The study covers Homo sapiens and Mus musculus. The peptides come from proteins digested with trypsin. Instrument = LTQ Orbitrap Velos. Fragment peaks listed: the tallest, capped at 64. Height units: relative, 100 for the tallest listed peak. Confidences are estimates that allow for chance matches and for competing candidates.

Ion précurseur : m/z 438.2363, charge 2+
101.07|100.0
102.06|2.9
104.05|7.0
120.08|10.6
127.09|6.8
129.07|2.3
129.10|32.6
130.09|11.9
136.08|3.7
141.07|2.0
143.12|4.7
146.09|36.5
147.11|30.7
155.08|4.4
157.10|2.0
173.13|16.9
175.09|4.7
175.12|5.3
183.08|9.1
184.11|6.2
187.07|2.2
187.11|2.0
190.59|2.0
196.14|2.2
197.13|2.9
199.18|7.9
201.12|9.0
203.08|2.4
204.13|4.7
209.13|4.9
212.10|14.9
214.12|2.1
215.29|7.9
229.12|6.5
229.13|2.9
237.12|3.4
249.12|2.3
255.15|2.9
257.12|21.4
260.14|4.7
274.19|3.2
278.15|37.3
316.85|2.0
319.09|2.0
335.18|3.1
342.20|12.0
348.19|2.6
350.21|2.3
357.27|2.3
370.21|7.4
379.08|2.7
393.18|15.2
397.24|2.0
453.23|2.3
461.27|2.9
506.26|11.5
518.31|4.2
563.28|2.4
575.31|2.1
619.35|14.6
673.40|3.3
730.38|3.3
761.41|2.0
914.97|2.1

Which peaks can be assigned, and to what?
- 101.07: a1+
- 104.05: immonium M
- 129.07: b1+
- 129.10: y1-H2O+
- 130.09: y1-NH3+
- 147.11: y1+
- 201.12: internal-ID-CO
- 229.12: internal-ID
- 229.13: a2+
- 257.12: b2+
- 260.14: y2-H2O+
- 278.15: y2+
- 342.20: internal-LID
- 370.21: b3+
- 393.18: y3+
- 506.26: y4+
- 619.35: y5+
- 730.38: y6-NH3+

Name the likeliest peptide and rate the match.
(cam)-AQLIDMK - fairly confident, 90%

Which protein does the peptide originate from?
Fibrinogen alpha chain (Fga, E9PV24, Mus musculus), residues 162 to 168.